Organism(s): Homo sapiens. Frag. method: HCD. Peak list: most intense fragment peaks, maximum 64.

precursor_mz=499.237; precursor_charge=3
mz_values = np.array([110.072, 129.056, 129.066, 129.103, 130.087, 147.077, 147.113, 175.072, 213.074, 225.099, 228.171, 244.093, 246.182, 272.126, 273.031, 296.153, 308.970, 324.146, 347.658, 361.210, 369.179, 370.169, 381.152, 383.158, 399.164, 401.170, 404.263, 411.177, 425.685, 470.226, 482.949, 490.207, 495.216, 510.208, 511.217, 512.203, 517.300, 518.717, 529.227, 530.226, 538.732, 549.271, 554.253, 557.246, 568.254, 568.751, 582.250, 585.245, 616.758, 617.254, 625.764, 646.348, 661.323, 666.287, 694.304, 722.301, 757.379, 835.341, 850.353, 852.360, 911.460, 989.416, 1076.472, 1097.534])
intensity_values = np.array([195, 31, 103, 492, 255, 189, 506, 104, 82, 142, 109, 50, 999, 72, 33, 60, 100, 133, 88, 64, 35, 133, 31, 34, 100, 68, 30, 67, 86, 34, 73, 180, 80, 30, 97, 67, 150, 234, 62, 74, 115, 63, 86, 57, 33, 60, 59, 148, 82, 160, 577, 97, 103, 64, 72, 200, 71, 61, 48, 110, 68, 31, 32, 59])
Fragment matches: 147.113 [y1]; 246.182 [y2]; 361.210 [y3]; 517.300 [y5]; 646.348 [y6]; 911.460 [y8]; 1097.534 [y9]; 549.271 [y9 2+]; 661.323 [y11 2+]; 470.226 [y12 3+]; 175.072 [b2]; 399.164 [b4]; 585.245 [b5]; 722.301 [b6]; 850.353 [b7]; 425.685 [b7 2+]; 490.207 [b8 2+]; 518.717 [b9 2+]; 568.254 [b10 2+]; 625.764 [b11 2+]; 129.103 [y1-H2O]; 130.087 [y1-NH3]; 228.171 [y2-H2O]; 757.379 [y7-NH3]; 244.093 [b3-H2O]; 381.152 [b4-H2O]; 510.208 [b9-NH3 2+]; 616.758 [b11-H2O 2+]; 617.254 [b11-NH3 2+]; 666.287 [b12-H2O 2+]; 147.077 [a2]; 557.246 [a5]; 694.304 [a6]; 225.099 [internal SH]; 272.126 [internal GVD]; 296.153 [internal HW-CO]; 324.146 [internal HW]; 401.170 [internal EGVD]; 411.177 [internal SHW]; 110.072 [imm H]
First choice: SSSHWHQEGVDVK (confidence 0.99)
Modifications: none
Elemental formula: C64H94N20O22
Theoretical neutral mass: 1494.6852 Da
Explained intensity: 79%
Bond coverage: 11 of 12
Taxon: Homo sapiens